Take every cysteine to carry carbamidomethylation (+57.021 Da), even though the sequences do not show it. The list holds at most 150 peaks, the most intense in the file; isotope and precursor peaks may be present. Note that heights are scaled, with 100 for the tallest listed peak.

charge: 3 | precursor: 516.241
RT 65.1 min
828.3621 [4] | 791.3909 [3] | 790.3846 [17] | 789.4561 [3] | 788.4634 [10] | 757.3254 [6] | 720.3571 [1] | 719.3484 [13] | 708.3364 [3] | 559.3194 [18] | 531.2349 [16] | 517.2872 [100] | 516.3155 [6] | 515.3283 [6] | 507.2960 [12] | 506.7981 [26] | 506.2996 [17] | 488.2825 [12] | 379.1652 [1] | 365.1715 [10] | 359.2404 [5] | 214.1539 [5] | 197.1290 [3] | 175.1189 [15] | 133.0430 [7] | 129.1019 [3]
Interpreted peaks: 175.12 is y1, 359.24 is y3, 488.28 is y4, 559.32 is y5, 719.35 is y6, 790.38 is y7, 708.34 is y12++, 531.23 is b4, 757.33 is b6, 379.17 is b6++, 828.36 is b7, 133.04 is imm C(cam), 720.36 is y6 isotope, 791.39 is y7 isotope
Peptide: MERNPEACAELAR 99%
PTMs: only the fixed ones
Chemical formula: C61H103N21O22S2
Monoisotopic mass: 1545.7028 Da
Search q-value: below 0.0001
From protein: Heme biosynthesis protein (PP_0189, Q88RE2)
Species: Pseudomonas putida
Measured neutral mass: 1545.701 Da
Residues the ladder does not order: E2-N4, P5-E6, L11-A12

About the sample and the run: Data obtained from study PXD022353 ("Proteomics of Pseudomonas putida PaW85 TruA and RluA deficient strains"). Species of origin: Pseudomonas putida KT2440. Experimental condition: strain: PaW85 (KT2440 isogenic); material: whole cells; genotype: truA deletion; medium: M9 glucose + casamino acids; time: mid-log phase. Enzyme used for proteolysis: trypsin. Source instrument: LTQ Orbitrap XL.